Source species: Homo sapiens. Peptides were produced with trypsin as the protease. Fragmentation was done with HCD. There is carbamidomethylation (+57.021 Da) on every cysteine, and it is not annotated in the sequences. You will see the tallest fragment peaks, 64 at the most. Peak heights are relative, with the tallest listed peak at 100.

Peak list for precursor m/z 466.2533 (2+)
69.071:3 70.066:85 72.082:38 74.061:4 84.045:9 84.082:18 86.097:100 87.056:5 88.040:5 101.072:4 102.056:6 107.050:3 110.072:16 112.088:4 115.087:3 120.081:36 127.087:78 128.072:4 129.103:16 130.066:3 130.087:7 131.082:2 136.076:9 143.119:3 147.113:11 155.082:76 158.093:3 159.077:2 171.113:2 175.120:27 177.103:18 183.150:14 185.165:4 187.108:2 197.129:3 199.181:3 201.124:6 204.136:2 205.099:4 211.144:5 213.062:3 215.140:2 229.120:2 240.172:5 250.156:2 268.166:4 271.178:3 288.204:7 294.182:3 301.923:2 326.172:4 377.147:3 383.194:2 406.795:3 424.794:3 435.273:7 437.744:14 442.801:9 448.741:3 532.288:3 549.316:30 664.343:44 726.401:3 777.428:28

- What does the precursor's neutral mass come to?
  Multiplying (m/z − 1.00728) by 2 gives a neutral mass of 930.492 Da.

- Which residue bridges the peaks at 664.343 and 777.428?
  They sit 113.085 apart, and that matches leucine or isoleucine (L/I) (residue mass 113.084).

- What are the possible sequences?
  GPLDNFLR - confident

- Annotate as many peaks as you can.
  70.066,immonium P
86.097,immonium L/I
87.056,immonium N
88.040,immonium D
112.088,immonium R-NH3
120.081,immonium F
127.087,a2
155.082,b2
158.093,y1-NH3
175.120,y1
183.150,internal PL-CO
201.124,internal LD-CO
211.144,internal PL
229.120,internal LD
240.172,a3
250.156,b3-H2O
268.166,b3
271.178,y2-NH3
288.204,y2
326.172,internal PLD
377.147,internal DNF
383.194,b4
435.273,y3
437.744,y7++
532.288,y4-NH3
549.316,y4
664.343,y5
777.428,y6

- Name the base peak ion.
  The ion immonium L/I gives the peak at m/z 86.097; it corresponds to the immonium ion of leucine or isoleucine.